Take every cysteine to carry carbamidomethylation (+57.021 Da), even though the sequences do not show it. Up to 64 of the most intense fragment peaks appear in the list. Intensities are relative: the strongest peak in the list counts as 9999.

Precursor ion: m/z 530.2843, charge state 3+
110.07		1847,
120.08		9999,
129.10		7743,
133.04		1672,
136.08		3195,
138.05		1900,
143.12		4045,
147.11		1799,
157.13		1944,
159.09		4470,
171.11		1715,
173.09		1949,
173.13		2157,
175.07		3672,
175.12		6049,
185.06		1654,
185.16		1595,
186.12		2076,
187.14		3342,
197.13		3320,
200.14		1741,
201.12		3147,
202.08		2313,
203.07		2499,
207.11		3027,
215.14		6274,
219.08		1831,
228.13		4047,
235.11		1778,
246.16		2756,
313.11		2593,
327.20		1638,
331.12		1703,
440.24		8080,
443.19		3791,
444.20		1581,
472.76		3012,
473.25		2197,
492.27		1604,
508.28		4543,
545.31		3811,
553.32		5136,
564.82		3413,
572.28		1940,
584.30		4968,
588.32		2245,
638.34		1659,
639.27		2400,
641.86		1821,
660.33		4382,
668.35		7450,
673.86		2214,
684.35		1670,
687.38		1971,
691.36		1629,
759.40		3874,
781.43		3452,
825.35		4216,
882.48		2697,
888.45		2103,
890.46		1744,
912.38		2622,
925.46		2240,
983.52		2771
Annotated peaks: 175.12 y1, 246.16 y2, 545.31 y5, 660.33 y6, 759.40 y7, 472.76 y9++, 508.28 y10++, 564.82 y11++, 638.34 y12++, 673.86 y13++, 641.86 y13-CH4SO++, 443.19 b4-H2O, 215.14 a2
Call: ELAM(+15.99)IAGKVDGLEAR
Assignment confidence: very high, 99%
Modified residues: oxidation on M4 | Formula: C67H117N19O23S | Precursor mass error: +1.3 ppm | Explained intensity: 24% | Bonds covered: 10 of 14 | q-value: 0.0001 | Neutral mass: 1587.831 Da
Further peaks fit a co-eluting peptide: DSQLCTTLDLGAHR, charge 3, m/z 529.59; its peaks: 203.07 b2, 331.12 b3, 440.24 y4, 444.20 b4, 553.32 y5, 668.35 y6, 781.43 y7, 882.48 y8, 983.52 y9

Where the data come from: Sample details: organism: Synechococcus; treatment: cyanophage infection. The enzyme used for digestion was trypsin. Note that the data were acquired on Q Exactive with HCD fragmentation.